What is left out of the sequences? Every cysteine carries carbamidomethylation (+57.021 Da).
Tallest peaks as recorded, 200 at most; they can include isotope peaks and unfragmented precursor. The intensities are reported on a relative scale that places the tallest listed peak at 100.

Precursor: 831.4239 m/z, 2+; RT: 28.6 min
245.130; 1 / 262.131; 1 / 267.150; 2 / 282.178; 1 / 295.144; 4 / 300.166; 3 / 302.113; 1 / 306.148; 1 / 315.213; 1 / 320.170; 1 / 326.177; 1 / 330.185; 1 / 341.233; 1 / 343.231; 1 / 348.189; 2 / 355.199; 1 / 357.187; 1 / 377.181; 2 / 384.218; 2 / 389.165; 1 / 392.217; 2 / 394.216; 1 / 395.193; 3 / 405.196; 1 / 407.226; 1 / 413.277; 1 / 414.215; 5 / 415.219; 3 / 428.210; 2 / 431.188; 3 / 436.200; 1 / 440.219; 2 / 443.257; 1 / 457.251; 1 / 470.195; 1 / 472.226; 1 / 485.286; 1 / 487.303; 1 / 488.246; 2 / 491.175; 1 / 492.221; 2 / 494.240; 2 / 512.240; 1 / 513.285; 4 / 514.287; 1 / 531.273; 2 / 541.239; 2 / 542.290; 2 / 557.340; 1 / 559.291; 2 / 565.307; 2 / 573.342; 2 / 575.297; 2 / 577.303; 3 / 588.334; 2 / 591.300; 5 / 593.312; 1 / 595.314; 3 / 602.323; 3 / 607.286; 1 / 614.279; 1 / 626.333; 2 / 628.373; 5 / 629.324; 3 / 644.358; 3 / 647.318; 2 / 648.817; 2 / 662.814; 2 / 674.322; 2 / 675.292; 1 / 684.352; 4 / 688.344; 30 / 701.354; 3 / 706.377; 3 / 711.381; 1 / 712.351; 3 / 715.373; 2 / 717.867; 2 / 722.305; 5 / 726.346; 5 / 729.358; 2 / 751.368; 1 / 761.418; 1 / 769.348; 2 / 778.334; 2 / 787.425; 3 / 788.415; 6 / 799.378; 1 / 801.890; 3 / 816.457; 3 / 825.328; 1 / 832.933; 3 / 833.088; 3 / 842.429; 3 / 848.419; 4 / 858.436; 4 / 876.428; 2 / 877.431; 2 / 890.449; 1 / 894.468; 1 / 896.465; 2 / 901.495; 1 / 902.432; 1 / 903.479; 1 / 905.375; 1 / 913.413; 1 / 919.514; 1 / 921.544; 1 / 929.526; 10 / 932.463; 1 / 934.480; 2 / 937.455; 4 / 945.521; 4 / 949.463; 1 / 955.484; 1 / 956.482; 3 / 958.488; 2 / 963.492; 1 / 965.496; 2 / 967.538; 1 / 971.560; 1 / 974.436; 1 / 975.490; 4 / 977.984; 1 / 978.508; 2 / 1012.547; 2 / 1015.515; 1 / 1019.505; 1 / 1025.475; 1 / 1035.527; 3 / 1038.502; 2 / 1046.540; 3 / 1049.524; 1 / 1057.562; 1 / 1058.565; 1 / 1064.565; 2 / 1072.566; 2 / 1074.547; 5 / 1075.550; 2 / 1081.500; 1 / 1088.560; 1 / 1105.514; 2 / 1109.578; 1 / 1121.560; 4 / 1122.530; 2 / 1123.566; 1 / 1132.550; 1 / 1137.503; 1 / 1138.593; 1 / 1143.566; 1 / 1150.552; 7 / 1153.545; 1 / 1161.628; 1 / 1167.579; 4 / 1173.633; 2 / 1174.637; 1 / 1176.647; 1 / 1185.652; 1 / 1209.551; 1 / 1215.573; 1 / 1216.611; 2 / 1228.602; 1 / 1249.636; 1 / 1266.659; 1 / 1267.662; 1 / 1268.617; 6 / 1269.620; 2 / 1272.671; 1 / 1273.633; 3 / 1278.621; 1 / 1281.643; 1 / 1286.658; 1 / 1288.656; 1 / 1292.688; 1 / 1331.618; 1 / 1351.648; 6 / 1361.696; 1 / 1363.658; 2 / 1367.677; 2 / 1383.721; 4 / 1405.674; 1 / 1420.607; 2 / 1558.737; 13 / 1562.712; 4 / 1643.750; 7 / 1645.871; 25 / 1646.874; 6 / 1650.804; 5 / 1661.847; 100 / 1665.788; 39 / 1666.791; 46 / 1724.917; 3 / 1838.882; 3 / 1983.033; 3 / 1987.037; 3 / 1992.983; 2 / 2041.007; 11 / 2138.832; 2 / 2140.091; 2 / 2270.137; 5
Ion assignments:
| m/z | ion |
|---|---|
| 487.303 | y4 |
| 602.323 | y5 +D |
| 816.457 | y7 +TL |
| 963.492 | y8 +M[+15.9949] |
| 1121.560 | y10 +TG |
| 1268.617 | y11 +F |
| 684.352 | y12²⁺ +V |
| 295.144 | b2 +FF |
| 394.216 | b3 +V |
| 1057.562 | y10-CH4SO |
| 267.150 | a2 |
| 1058.565 | y10-CH4SO 13C |
| 1269.620 | y11 13C |
Putative peptide: FFVFTGM[+15.9949]TLDQALR - 0.90
Theoretical neutral mass: 1660.8283 Da
Share of listed intensity explained: 5%
Source protein: PH and SEC7 domain-containing protein 1 (Psd, Q5DTT2)
Measured neutral mass: 1660.833 Da

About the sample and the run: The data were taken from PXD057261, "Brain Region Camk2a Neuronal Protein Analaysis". The sample comes from Mus musculus. Camk2a+ excitatory neurons in mice were labelled in vivo with a cell-type-specific BONCAT tool (mutant PheRS expressed under Camk2a-Cre), brain regions were dissected, and labelled nascent proteins were enriched and analysed by LC-MS. These runs compare cortex from a BONCAT transgenic mouse with a wild-type background control to identify labelled neuronal proteins. The sample: extract: BONCAT-labelled protein enrichment (DBCO beads). The proteins had been digested by trypsin. Measured on timsTOF Pro.